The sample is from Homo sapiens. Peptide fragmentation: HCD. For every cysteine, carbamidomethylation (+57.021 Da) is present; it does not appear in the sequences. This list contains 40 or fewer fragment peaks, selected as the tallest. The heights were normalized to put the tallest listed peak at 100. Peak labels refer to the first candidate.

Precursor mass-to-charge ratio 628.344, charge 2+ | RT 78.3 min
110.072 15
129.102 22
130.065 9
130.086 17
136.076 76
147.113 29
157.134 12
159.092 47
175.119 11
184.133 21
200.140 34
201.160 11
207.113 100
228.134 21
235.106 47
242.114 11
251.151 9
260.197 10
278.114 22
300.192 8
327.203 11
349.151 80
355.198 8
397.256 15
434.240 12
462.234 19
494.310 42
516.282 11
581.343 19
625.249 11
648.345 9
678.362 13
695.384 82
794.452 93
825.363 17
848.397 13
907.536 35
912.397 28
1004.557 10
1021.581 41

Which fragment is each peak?
y1 147.113, y2 260.197, y3 397.256, y4 494.310, y5 581.343, y6 695.384, y7 794.452, y8 907.536, y9 1021.581, b2 235.106, b3 349.151, b4 462.234, y1-18 129.102, y1-17 130.086, y6-17 678.362, y9-17 1004.557, a2 207.113, a4 434.240, int NL-28 200.140, int NL 228.134, int HL 251.151, int YN 278.114, int NLV 327.203, imm(H) 110.072, imm(Y) 136.076

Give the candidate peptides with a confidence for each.
- AYNLVNSPHLK (prob. 99%)

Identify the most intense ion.
The peak at m/z 207.113 belongs to a2, i.e. the first 2 residues (AY), charge 1+, minus CO.